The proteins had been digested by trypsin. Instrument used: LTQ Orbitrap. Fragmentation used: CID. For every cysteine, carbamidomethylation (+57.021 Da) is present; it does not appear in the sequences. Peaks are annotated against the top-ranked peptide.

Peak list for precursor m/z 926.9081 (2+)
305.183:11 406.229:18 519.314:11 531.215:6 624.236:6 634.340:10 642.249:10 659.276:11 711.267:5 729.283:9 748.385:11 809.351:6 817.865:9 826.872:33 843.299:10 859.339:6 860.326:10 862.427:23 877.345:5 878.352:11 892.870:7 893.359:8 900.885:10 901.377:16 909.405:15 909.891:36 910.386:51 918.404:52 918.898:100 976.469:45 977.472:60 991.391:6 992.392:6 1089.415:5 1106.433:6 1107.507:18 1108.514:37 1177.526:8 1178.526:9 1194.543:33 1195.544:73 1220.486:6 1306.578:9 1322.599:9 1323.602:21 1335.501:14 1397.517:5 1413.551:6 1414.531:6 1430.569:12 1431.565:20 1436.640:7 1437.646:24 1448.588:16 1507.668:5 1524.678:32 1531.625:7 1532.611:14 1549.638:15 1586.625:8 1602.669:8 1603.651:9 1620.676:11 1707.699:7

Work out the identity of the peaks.
305.183 -> y3; 406.229 -> y4; 519.314 -> y5; 531.215 -> b5; 634.340 -> y6; 642.249 -> b6-NH3; 659.276 -> b6; 729.283 -> b7-NH3; 748.385 -> y7; 817.865 -> y15-NH3^2+; 859.339 -> b8-H2O; 860.326 -> b8-NH3; 862.427 -> y8; 877.345 -> b8; 918.404 -> parent-NH3^2+; 918.898 -> parent-NH3^2+ isotope; 976.469 -> y9; 991.391 -> b9; 992.392 -> b9 isotope; 1107.507 -> y10; 1177.526 -> y11-NH3; 1178.526 -> y11-NH3 isotope; 1194.543 -> y11; 1322.599 -> y12; 1430.569 -> b13-NH3; 1431.565 -> b13-NH3 isotope; 1436.640 -> y13

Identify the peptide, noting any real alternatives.
SNQSNQSMNNNDLTASK
Estimated confidence: 99%
Other contenders: none close

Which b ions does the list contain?
b5, b6, b8 and b9.

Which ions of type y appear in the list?
y3, y4, y5, y6, y7, y8, y9, y10, y11, y12 and y13.

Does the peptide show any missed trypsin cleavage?
No.